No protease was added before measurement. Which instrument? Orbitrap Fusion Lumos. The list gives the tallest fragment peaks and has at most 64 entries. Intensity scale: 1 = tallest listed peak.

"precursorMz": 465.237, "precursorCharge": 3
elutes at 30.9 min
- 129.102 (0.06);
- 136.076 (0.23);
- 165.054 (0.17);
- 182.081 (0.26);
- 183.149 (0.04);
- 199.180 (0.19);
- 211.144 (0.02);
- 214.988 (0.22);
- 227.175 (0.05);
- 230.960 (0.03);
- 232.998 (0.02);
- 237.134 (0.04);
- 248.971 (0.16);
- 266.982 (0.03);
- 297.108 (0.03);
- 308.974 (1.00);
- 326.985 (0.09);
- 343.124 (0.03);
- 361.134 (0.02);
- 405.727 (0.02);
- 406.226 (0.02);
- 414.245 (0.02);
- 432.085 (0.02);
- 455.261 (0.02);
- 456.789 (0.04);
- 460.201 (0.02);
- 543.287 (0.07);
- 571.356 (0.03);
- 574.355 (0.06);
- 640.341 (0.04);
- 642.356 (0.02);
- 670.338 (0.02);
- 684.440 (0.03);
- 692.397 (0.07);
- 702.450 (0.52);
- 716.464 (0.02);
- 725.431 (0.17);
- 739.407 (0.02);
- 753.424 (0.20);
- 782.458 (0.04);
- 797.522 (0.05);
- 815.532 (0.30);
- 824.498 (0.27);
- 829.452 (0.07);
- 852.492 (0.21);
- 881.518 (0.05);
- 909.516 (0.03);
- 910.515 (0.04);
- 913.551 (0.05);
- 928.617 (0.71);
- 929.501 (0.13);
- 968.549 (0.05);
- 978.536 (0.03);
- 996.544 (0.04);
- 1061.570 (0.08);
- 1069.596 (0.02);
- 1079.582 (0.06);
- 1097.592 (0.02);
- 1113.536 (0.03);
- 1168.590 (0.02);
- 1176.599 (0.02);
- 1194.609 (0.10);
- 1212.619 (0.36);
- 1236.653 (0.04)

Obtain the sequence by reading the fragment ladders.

Precursor neutral mass is 1392.689 Da (m/z 465.237, charge state 3+).

The b series is read from the N-terminus and starts from a proton (1.007):
b? 414.245: +413.238 = an open gap
b? 543.287: +129.042 = E
b? 640.341: +97.054 = P
b? 753.424: +113.083 = L/I
b? 852.492: +99.068 = V
b? 909.516: +57.024 = G
b? 996.544: +87.028 = S
b? 1097.592: +101.048 = T
b? 1212.619: +115.027 = D
Remaining mass between the last b ion and MH+ - H2O: 163.07 = Y

Reading, N- to C-terminus: <gap 413.238>EPLVGSTDY (unresolved stretches are given as masses). Read L as L or I.

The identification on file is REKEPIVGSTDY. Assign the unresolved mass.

413.238: REK, 413.239 by calculation
Its calculated mass is 1392.689 Da, and the precursor gives 1392.689.

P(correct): 0.99
Fragment matches: 1212.619 -> b11, 824.498 -> a7, 182.081 -> y1, 136.076 -> immonium Y, 852.492 -> b7, 753.424 -> b6, 725.431 -> a6, 1194.609 -> b11-H2O, 543.287 -> b4, 1079.582 -> b10-H2O, 968.549 -> a9, 881.518 -> a8, 640.341 -> b5, 996.544 -> b9, 297.108 -> y2, 909.516 -> b8, 978.536 -> b9-H2O, 1069.596 -> a10, 455.261 -> b8(2+), 1097.592 -> b10, 414.245 -> b3, 361.134 -> int GSTD
Probable second peptide in the scan: IIKKLGGSL, 2+, precursor 464.81. Ions: 227.175 -> b2, 574.355 -> y6, 702.450 -> y7, 797.522 -> b8, 815.532 -> y8